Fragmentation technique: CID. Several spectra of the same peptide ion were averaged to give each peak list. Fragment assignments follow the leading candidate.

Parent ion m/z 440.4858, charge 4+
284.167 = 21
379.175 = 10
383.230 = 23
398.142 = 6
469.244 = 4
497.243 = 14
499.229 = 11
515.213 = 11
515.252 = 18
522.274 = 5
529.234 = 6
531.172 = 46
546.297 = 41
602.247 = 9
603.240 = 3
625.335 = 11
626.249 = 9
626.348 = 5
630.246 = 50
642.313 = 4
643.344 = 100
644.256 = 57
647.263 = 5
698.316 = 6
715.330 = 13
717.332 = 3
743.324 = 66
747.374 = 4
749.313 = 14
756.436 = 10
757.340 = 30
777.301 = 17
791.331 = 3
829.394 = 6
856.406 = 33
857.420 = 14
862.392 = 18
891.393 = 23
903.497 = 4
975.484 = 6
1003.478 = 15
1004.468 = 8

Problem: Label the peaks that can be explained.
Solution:
  643.344 y5
  531.172 internal DYHD
  546.297 y4
  856.406 b7
  757.340 b6
  383.230 y3
  284.167 y2
  1003.478 b8
  497.243 internal PYVH
  857.420 b7 M+1
  515.213 internal YHDV
  499.229 internal HDVF
  379.175 b6++
  756.436 y6
  1004.468 b8 M+1
  975.484 a8
  529.234 internal LDYH
  642.313 b5
  903.497 y7

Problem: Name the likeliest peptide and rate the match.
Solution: ILDYHDVFLPYVHK, 99%

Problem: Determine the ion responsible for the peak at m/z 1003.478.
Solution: Identity of m/z 1003.478: b8 - the first 8 residues (ILDYHDVF), charge 1+.

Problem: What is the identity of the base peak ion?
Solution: m/z 643.344 represents y5, namely the last 5 residues (PYVHK), charge 1+.

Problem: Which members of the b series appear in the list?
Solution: b5, b6, b7 and b8.